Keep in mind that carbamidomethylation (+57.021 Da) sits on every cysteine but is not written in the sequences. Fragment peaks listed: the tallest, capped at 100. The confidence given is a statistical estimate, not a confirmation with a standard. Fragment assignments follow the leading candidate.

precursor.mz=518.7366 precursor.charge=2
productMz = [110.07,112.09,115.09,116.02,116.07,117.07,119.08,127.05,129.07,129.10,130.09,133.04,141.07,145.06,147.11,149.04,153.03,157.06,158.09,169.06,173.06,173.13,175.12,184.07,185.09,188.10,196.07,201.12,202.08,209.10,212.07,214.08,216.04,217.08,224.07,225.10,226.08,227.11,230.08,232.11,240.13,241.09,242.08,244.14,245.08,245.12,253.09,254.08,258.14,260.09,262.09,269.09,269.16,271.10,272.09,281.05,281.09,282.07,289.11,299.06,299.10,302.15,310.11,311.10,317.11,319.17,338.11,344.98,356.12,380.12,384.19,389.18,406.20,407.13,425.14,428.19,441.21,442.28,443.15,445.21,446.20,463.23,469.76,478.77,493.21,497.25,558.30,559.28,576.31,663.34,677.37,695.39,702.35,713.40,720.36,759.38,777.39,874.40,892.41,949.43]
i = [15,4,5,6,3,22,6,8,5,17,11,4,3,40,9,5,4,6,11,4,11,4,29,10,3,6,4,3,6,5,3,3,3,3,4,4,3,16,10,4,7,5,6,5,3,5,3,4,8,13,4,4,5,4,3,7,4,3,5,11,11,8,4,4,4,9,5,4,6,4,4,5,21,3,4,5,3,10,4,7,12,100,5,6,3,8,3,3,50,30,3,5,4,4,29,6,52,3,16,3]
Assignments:
m/z 463.23: y5
m/z 777.39: y9
m/z 576.31: y6
m/z 145.06: b2
m/z 663.34: y7
m/z 720.36: y8
m/z 175.12: y1
m/z 117.07: a2
m/z 406.20: y4
m/z 892.41: y10
m/z 260.09: b3
m/z 446.20: y5-NH3
m/z 299.10: b4-H2O
m/z 173.06: int. GD
m/z 158.09: y1-NH3
m/z 184.07: int. GGS-H2O
m/z 230.08: int. GDG
m/z 319.17: y3
m/z 127.05: b2-H2O
m/z 258.14: int. GSL
m/z 302.15: y3-NH3
m/z 445.21: y5-H2O
m/z 240.13: int. GSL-H2O
m/z 356.12: b5-H2O
m/z 202.08: int. GGS
m/z 759.38: y9-H2O
m/z 242.08: b3-H2O
m/z 245.12: y2-NH3
m/z 289.11: a4
m/z 244.14: y2-H2O
m/z 389.18: y4-NH3
m/z 317.11: b4
m/z 702.35: y8-H2O
m/z 173.13: int. SL-CO
m/z 443.15: b6-H2O
m/z 112.09: R-NH3 immonium
m/z 874.40: y10-H2O
m/z 949.43: y11
m/z 201.12: int. SL
m/z 558.30: y6-H2O
m/z 559.28: y6-NH3
First choice: SGDGGSLGSGSR
Estimated confidence: confident, 99%
Other candidates: none found
PTMs: none; Molecular formula: C38H65N15O19; Monoisotopic mass: 1035.4581 Da; Error: +0.5 ppm; Explained intensity: 66%; Bond coverage: 10 of 11; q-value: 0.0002; Protein: Protein CDV3 (Cdv3, Q4VAA2); Position in protein: 58-69

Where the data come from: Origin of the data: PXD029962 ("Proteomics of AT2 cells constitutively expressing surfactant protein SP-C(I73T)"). The sample analysed here came from Mus musculus. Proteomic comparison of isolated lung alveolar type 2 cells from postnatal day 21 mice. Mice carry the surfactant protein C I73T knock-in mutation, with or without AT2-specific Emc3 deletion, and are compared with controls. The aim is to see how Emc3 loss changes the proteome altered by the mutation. Digestion enzyme: trypsin. The spectra come from Q Exactive HF, and fragmentation was by HCD.